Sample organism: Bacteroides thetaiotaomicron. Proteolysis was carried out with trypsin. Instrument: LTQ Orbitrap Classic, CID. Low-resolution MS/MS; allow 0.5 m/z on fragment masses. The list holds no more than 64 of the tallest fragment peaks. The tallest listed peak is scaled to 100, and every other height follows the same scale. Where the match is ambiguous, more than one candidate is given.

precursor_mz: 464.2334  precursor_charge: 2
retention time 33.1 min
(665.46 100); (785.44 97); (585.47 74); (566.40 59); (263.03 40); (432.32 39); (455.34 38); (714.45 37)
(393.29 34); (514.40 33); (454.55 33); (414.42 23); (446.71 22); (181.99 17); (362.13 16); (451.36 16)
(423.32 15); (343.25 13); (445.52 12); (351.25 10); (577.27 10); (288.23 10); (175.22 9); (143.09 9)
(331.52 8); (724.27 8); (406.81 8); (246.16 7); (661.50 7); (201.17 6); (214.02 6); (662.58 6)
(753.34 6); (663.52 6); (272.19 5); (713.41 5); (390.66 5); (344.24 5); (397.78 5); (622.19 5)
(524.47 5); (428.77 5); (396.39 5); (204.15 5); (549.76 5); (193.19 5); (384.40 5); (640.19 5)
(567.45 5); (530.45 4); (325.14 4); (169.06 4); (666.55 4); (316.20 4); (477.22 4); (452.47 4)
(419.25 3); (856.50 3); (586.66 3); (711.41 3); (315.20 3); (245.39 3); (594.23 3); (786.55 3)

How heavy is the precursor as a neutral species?
Neutral mass: 926.452 Da; formula: (m/z − 1.00728) × 2.

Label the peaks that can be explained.
204.15 -> y2 +GK, 351.25 -> y3 +F, 514.40 -> y4 +Y, 585.47 -> y5 +A, 714.45 -> y6 +E, 785.44 -> y7 +A, 393.29 -> y7++, 856.50 -> y8 +A, 428.77 -> y8++, 143.09 -> b2 +AA, 343.25 -> b4 +AE, 414.42 -> b5 +A, 577.27 -> b6 +Y, 325.14 -> b4-H2O, 315.20 -> a4, 455.34 -> prec-H2O++, 586.66 -> y5 iso1, 786.55 -> y7 iso1

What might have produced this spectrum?
AAAEAYFGK [high, 99%]